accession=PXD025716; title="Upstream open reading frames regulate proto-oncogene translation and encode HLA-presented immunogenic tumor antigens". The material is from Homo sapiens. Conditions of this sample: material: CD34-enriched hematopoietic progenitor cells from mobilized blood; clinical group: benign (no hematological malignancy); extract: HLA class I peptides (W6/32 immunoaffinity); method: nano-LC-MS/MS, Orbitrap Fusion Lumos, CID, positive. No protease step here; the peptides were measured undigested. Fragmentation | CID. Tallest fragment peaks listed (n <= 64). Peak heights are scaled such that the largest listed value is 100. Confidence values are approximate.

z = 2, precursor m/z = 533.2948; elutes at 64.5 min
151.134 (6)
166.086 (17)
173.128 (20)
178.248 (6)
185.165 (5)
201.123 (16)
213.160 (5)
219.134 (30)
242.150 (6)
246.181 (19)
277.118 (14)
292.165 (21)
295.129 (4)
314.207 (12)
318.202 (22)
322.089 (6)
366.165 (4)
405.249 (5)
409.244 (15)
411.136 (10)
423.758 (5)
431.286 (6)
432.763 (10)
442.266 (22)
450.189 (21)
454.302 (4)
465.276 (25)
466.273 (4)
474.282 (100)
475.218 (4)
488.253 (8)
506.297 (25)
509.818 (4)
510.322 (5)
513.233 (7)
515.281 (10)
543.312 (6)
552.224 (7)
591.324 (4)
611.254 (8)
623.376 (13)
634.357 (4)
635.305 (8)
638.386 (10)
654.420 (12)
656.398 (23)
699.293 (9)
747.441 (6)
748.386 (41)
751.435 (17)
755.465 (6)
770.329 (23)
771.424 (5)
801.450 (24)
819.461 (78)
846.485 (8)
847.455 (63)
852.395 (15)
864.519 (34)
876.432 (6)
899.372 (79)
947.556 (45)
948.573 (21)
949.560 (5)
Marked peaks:
mz,ion
847.455,b7
748.386,b6
219.134,y2
318.202,y3
201.123,y2-H2O
635.305,b5
431.286,y4
771.424,y7-H2O
Candidate peptides:
* YIEQTLVTV: 80%
Precursor neutral mass: 1064.575 Da
Probably mixed in: SLLQTLYKV, charge 2, m/z 532.82; its peaks: y2 246.181, b3 314.207, y3 409.244, b4 442.266, b5 543.312, y5 623.376, b6 656.398, y6 751.435, b7 819.461, y7 864.519, b8 947.556